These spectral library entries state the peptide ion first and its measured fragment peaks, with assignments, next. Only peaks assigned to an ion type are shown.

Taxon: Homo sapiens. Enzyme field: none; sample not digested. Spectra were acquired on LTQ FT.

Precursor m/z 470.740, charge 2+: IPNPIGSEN
133.061,100 "y1"
808.419,45 "b8"
661.364,34 "b7-H2O"
507.328,32 "a5"
535.324,29 "b5"
422.239,24 "b4"
244.092,22 "y2-H2O"
325.186,20 "b3"
790.411,20 "b8-H2O"
592.345,20 "b6"
183.149,11 "a2"
268.165,11 "int(PIG)"
780.423,10 "a8"
679.379,10 "b7"
484.239,10 "int(PIGSE)"
211.144,9 "b2"
394.244,8 "a4"
479.261,8 "int(PNPIG)"
406.156,7 "y4"
405.214,6 "b4-NH3"
566.294,6 "int(PNPIGS)"
Est. probability: 0.95

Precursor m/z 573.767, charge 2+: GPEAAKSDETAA
986.438,100 "b10"
1039.466,70 "b11-H2O"
885.394,57 "b9"
968.433,48 "b10-H2O"
161.092,37 "y2"
484.718,27 "b10-H2O²⁺"
493.725,27 "b10²⁺"
127.087,26 "a2"
529.243,23 "b11²⁺"
792.373,23 "y8"
426.197,22 "b5"
155.081,22 "b2"
863.414,20 "y9"
284.123,20 "b3"
756.355,17 "b8"
721.343,15 "y7"
554.288,13 "b6"
355.161,12 "b4"
173.091,11 "int(TA)"
298.142,11 "int(PEA)"
201.086,9 "int(EA)"
Est. probability: 0.99

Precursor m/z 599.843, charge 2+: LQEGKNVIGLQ
957.534,100 "y9"
147.076,87 "y1"
939.524,74 "b9"
1052.608,66 "b10"
882.504,51 "b8"
242.149,40 "b2"
130.050,39 "y1-NH3"
1198.671,25 "prec"
769.419,24 "b7"
828.491,22 "y8"
811.466,19 "y8-NH3"
1024.613,18 "a10"
317.181,17 "y3"
260.160,14 "y2"
1067.583,13 "y10-H2O"
225.123,12 "b2-NH3"
1035.584,11 "b10-NH3"
430.266,11 "y4"
865.477,10 "b8-NH3"
1068.569,9 "y10-NH3"
922.504,8 "b9-NH3"
371.191,8 "b3"
752.395,7 "b7-NH3"
1085.594,6 "y10"
143.118,4 "int(IG-CO)"
864.497,3 "b8-H2O"
591.331,3 "prec-NH3²⁺"
186.123,3 "int(GK)"
171.113,3 "int(IG)"
854.510,3 "a8"
1034.601,2 "b10-H2O"
461.752,2 "b9-NH3²⁺"
670.353,2 "b6"
327.201,2 "int(NVI)"
771.473,2 "y7"
315.166,2 "int(EGK)"
Est. probability: 0.99

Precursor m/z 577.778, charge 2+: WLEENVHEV
855.383,100 "y7"
272.175,62 "a2"
968.468,47 "y8"
159.091,44 "imm(W)"
837.376,27 "y7-H2O"
384.188,27 "y3"
726.345,18 "y6"
300.170,16 "b2"
1154.542,13 "prec"
597.298,10 "y5"
708.330,9 "y6-H2O"
110.071,5 "imm(H)"
229.118,5 "y2-H2O"
Est. probability: 0.99

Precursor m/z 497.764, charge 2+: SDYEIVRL
792.459,100 "y6"
629.397,99 "y5"
500.354,85 "y4"
136.075,65 "imm(Y)"
863.425,36 "b7"
387.271,28 "y3"
203.066,22 "b2"
132.101,17 "y1"
175.071,16 "a2"
907.487,12 "y7"
495.172,11 "b4"
288.204,10 "y2"
Est. probability: 0.99